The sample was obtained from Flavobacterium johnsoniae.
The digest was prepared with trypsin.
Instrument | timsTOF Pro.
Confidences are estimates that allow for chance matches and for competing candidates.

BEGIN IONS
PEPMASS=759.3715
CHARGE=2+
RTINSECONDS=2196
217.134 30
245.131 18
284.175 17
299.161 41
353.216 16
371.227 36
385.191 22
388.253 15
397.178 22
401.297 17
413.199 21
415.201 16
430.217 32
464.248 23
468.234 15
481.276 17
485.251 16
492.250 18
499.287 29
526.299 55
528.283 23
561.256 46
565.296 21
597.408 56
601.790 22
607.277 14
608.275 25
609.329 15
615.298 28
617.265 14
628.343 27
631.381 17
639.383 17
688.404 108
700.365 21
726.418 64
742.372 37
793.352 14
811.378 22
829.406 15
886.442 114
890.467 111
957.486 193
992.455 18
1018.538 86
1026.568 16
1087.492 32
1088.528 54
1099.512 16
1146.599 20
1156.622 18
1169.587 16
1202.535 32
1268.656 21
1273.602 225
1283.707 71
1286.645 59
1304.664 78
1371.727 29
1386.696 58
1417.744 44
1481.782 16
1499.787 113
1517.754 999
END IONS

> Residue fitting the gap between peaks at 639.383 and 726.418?
That is a gap of 87.035, so it matches serine (S) (residue mass 87.032).

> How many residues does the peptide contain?
13 residues.

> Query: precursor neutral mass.
1516.728 Da, where the mass equals 2 times (m/z − 1.00728).

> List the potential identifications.
1. MLANMAC[+57.0215]SLIEHK [0.99]

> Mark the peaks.
217.13	a_2
245.13	b_2
284.18	y_2
430.22	b_4
526.30	y_4
561.26	b_5
601.79	y_10(2+)
639.38	y_5
726.42	y_6
886.44	y_7
957.49	y_8
992.46	b_9
1087.49	b_10-18
1088.53	y_9
1273.60	y_11
1386.70	y_12

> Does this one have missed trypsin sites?
No missed sites.

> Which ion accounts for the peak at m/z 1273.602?
The annotation at m/z 1273.602 is y_11, which stands for the last 11 residues (ANMACSLIEHK), charge 1+.